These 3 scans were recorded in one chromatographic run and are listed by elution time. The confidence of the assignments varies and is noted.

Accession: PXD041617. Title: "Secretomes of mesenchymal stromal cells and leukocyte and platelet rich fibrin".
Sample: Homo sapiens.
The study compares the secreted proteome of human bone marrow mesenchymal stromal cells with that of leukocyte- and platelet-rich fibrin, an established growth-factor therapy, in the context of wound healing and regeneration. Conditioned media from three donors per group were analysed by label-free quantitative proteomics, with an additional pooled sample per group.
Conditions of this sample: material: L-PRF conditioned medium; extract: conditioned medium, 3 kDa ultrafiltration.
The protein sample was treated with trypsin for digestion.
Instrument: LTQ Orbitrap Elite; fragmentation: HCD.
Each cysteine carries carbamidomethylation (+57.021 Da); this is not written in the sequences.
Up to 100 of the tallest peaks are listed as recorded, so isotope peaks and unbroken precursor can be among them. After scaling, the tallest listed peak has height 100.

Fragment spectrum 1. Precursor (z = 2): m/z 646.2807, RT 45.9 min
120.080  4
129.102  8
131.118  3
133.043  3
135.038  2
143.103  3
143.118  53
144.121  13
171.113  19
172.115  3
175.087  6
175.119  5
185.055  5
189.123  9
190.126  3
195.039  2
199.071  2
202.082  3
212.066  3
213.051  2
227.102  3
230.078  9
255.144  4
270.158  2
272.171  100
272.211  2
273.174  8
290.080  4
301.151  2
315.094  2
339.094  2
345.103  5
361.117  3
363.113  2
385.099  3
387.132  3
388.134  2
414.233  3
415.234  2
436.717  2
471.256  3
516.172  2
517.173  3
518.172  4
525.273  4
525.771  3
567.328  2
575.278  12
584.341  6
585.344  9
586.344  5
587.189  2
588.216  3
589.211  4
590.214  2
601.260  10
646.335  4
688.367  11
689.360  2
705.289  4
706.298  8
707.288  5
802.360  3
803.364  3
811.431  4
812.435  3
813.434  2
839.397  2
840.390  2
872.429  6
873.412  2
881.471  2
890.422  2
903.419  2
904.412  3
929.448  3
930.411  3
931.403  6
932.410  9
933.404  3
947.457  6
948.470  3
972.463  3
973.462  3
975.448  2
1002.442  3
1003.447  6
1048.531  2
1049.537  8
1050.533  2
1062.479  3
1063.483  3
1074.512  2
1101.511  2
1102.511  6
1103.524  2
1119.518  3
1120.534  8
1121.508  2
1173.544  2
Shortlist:
1. DNDGW(ox)LTSDPR: 75%
2. none of these: 25%
Marked peaks:
ion	m/z
y1	175.119
a2	202.082
b2-H2O	212.066
b2-NH3	213.051
b2	230.078
y2-NH3	255.144
y2	272.171
y2 M+1	273.174
b3	345.103
b4-NH3	385.099
y7-H2O²⁺	436.717
y5	575.278
y6	688.367
y7-H2O	872.429
y7-NH3	873.412
y7	890.422
y8-H2O	929.448
y8	947.457
y9	1062.479
y9 M+1	1063.483

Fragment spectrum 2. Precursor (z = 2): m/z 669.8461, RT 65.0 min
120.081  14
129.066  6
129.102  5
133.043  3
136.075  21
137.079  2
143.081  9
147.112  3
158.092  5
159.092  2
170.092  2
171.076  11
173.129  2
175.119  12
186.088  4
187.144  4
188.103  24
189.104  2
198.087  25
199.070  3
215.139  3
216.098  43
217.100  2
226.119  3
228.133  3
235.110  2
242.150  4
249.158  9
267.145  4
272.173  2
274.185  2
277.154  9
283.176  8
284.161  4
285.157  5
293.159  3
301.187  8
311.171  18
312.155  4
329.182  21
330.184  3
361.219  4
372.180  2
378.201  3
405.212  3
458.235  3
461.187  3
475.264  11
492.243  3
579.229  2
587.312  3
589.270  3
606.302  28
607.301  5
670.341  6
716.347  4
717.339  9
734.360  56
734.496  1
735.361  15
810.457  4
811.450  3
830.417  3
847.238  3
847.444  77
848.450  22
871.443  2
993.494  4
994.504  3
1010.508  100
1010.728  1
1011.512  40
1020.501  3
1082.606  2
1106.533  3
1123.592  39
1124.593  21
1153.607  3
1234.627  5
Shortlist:
1. NTLYLNMNSLR: 99%
Mass error: +1.1 ppm; Bond coverage: 5 of 10; Protein match: Immunoglobulin gamma-1 heavy chain (P0DOX5); Protein positions: 77-87; Order not fixed by the main ion series: N1-T2, N6-L10
Marked peaks:
ion	m/z
imm Y	136.075
imm Y M+1	137.079
y1-NH3	158.092
y1	175.119
internal TL-CO	187.144
a2	188.103
a2 M+1	189.104
b2-H2O	198.087
b2-NH3	199.070
internal TL	215.139
b2	216.098
b2 M+1	217.100
internal LN	228.133
internal LY-CO	249.158
internal LY	277.154
a3	301.187
b3-H2O	311.171
b3-NH3	312.155
b3	329.182
b3 M+1	330.184
internal TLY	378.201
b4	492.243
y6-H2O	716.347
y6-NH3	717.339
y6	734.360
y6 M+1	735.361
y7-NH3	830.417
y7	847.444
y7 M+1	848.450
y8	1010.508
y8 M+1	1011.512
y9	1123.592
y9 M+1	1124.593

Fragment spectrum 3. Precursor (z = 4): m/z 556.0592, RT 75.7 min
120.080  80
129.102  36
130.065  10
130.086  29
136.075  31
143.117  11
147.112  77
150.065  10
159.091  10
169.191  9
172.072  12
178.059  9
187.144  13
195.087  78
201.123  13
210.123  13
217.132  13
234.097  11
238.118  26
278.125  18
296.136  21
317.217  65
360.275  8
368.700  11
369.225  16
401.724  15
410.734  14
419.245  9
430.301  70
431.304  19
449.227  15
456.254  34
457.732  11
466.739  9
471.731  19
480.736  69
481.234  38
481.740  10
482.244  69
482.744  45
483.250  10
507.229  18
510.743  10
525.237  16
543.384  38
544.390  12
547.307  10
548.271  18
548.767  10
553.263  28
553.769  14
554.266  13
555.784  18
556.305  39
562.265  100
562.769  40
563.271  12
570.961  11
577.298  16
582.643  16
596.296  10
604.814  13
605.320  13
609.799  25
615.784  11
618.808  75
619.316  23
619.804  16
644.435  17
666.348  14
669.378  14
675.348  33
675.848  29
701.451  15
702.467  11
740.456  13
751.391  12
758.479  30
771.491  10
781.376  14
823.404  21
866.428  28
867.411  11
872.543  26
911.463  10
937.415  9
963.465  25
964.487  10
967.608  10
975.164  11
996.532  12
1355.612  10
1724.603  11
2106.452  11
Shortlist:
1. GHTQTVQAHYILNGGTLLGLK: 99%
Mass error: +2.8 ppm; Bond coverage: 15 of 20; Protein match: Alpha-2-macroglobulin (A2M, P01023); Protein positions: 471-491; Order not fixed by the main ion series: G1-H2, Q4-T5, V6-A8, G19-L20
Marked peaks:
ion	m/z
y1-H2O	129.102
y1-NH3	130.086
imm Y	136.075
y1	147.112
internal NG	172.072
b2	195.087
internal TV	201.123
b3-H2O	278.125
b3	296.136
y3	317.217
y4	430.301
y4 M+1	431.304
b9-H2O²⁺	471.731
b9²⁺	480.736
b9²⁺ M+1	481.234
b9²⁺ M+2	481.740
b5-H2O	507.229
b5	525.237
y5	543.384
y5 M+1	544.390
b10-H2O²⁺	553.263
b10-H2O²⁺ M+1	553.769
b10-H2O²⁺ M+2	554.266
b10²⁺	562.265
b10²⁺ M+1	562.769
b10²⁺ M+2	563.271
b11-H2O²⁺	609.799
b11²⁺	618.808
y6	644.435
b12-H2O²⁺	666.348
b12²⁺	675.348
b12²⁺ M+1	675.848
y7	701.451
y8-H2O	740.456
y8	758.479
b8	823.404